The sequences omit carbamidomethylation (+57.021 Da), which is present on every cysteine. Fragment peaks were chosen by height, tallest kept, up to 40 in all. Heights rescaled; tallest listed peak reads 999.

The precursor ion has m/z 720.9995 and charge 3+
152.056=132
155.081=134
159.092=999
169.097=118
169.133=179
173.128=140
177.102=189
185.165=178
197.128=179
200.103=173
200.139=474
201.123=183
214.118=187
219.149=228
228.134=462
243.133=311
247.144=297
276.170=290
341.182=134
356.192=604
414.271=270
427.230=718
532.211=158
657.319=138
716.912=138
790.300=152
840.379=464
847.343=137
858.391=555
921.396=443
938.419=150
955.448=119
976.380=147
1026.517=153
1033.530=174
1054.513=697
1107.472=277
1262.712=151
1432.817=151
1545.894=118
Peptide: FVIHCNSPVWGADKCEEL
Match probability: 90%
Other possibilities: n/a
Monoisotopic mass: 2159.9768 Da
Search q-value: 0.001
Protein match: Core histone macro-H2A.1 (Macroh2a1, Q9QZQ8)
Residues: 269-286
Species: Mus musculus
Precursor neutral mass: 2159.977 Da
Interpreted peaks:
- 159.09: immonium W
- 169.13: int. PV-CO
- 197.13: int. PV
- 219.15: a2
- 243.13: y2-H2O
- 247.14: b2
- 532.21: y4-H2O
- 657.32: b5
- 840.38: b7-H2O
- 847.34: y7-NH3
- 858.39: b7
- 921.40: y8
- 938.42: b8-NH3
- 955.45: b8
- 1026.52: a9
- 1054.51: b9
- 1107.47: y9

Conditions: The sample under study is from Mus musculus. Sample conditions: strain: NOD; material: pancreatic islets. The proteins had been digested by trypsin. The instrument was timsTOF. Multiply charged fragments may be listed at their singly charged m/z, since the data were charge-deconvoluted.